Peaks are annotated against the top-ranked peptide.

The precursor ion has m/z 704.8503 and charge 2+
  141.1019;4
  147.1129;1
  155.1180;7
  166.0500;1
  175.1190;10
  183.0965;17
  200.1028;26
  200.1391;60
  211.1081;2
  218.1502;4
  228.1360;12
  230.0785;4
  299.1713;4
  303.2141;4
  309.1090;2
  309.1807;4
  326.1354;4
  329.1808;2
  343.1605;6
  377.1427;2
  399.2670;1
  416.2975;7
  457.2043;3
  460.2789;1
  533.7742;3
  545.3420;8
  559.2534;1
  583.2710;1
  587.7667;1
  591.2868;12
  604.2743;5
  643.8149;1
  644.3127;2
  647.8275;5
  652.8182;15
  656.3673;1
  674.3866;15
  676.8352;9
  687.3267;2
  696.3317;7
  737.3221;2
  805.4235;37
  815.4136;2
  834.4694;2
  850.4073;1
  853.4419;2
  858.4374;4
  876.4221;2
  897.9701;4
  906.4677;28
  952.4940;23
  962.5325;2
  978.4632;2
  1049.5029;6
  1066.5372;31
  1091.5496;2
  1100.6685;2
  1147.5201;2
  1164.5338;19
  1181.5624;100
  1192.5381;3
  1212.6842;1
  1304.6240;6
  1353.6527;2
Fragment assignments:
y1 175.1190
a2 200.1391
b2-NH3 211.1081
b2 228.1360
internal-DN 230.0785
y2 303.2141
b3-NH3 326.1354
y5-NH3 2+ 329.1808
b3 343.1605
y3 416.2975
b4 457.2043
y8 2+ 533.7742
y4 545.3420
y9 2+ 591.2868
b5 604.2743
y10 2+ 647.8275
y5-H2O 656.3673
y5 674.3866
parent-NH3 2+ 696.3317
y6 805.4235
y7 952.4940
y8-NH3 1049.5029
y8 1066.5372
y9-NH3 1164.5338
y9 1181.5624
Best hit: NIDNFMEELKR (99%)
Modified residues: none
Elemental formula: C60H97N17O20S
Calculated mass: 1407.6816 Da
Precursor error: +3.1 ppm
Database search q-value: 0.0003
Order not fixed by the main ion series: none
Likely also present: AQVPGTTQDHLQIFNIEAK (3+, m/z 704.04): y1 147.1129, b2 200.1028, y2 218.1502, b3 299.1713, y4 460.2789, y7 834.4694, y8 962.5325

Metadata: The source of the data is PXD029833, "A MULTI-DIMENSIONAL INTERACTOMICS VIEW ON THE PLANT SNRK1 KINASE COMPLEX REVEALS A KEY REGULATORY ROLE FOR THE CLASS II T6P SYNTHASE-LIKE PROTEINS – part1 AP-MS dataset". The sample originates from Arabidopsis thaliana. The peptides come from proteins digested with trypsin.